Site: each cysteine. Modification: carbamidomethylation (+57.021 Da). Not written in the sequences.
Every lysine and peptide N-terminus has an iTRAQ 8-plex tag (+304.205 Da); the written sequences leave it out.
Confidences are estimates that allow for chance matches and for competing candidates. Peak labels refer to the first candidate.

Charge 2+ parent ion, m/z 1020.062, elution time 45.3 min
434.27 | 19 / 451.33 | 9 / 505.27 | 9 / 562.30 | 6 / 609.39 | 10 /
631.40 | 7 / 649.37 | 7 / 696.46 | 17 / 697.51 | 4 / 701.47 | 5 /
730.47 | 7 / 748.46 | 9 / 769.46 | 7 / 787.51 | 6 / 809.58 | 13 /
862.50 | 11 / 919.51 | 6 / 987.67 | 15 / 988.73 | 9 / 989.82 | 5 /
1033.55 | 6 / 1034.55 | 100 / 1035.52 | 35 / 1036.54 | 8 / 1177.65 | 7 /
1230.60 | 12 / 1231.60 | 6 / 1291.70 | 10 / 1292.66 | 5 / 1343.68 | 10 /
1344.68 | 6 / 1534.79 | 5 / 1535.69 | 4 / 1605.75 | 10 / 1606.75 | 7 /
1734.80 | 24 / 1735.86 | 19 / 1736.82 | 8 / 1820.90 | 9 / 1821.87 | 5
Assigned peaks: 434.27 = b1, 451.33 = y1, 505.27 = b2, 562.30 = b3, 609.39 = y3, 631.40 = b4-18, 649.37 = b4, 696.46 = y4, 697.51 = y4+i, 730.47 = b5-18, 748.46 = b5, 809.58 = y5, 862.50 = b6, 919.51 = b7, 987.67 = y7-18, 988.73 = y7-18+i, 1034.55 = b8, 1035.52 = b8+i, 1177.65 = y9, 1230.60 = b10, 1231.60 = b10+i, 1291.70 = y10, 1292.66 = y10+i, 1343.68 = b11, 1344.68 = b11+i, 1534.79 = y13, 1535.69 = y13+i, 1605.75 = y14, 1606.75 = y14+i
Sequences that fit:
- EAGSVNGDPVLSGTK, 0.99
Monoisotopic mass: 2038.1156 Da | Share of listed intensity explained: 79% | Bond coverage: 12 of 14 | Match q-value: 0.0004 | Measured neutral mass: 2038.109 Da | Order not shown by the fragments: P9-V10, G13-T14

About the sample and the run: Sample organism: Rattus rattus. Digestion enzyme: trypsin. MS/MS on LTQ Orbitrap Velos, fragmentation by CID. MS2 resolution: low (0.5 m/z tolerance).